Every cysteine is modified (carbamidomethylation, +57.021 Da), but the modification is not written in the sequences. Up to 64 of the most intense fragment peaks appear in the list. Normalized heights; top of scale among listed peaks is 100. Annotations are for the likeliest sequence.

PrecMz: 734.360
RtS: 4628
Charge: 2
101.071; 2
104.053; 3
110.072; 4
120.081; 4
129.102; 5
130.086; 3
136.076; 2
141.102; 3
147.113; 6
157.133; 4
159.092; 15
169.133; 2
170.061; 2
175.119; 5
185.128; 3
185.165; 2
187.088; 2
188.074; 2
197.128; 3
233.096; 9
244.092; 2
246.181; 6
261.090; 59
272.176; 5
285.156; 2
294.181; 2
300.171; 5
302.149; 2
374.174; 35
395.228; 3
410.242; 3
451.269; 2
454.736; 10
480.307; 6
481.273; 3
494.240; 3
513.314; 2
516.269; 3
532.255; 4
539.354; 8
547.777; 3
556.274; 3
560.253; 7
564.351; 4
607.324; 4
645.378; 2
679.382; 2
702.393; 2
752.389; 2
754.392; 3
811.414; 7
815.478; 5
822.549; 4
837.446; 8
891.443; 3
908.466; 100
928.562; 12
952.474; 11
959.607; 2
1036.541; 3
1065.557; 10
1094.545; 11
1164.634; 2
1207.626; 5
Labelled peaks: 175.12 y1, 494.24 y4, 607.32 y5, 754.39 y6, 811.41 y7, 908.47 y8, 454.74 y8 2+, 1094.55 y9, 547.78 y9 2+, 1207.63 y10, 261.09 b2, 374.17 b3, 560.25 b4, 891.44 y8-NH3, 233.10 a2, 532.26 a4, 272.18 internal LW-CO, 300.17 internal LW, 302.15 internal PGF, 104.05 M immonium, 120.08 F immonium, 159.09 W immonium
Peptide call: MELWPGFLTSMR
Confidence: very strong
Cleavages seen: 8 of 11
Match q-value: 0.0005
Protein: Piwi (PSYICH_LOCUS14431, A0A9P0D8T4)
Location: 289-300
Order not fixed by the main ion series: M1-E2, T9-M11

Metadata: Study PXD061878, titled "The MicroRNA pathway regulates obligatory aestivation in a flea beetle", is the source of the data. The sample derives from Psylliodes chrysocephalus. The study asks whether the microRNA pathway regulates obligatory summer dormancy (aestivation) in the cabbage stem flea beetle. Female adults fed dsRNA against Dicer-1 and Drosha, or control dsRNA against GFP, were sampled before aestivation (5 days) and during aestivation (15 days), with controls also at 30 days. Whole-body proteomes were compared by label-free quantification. The sample: material: whole body, adult females (pool of 4). Protein digestion was performed with trypsin. MS2 spectra: HCD, acquired on Q Exactive.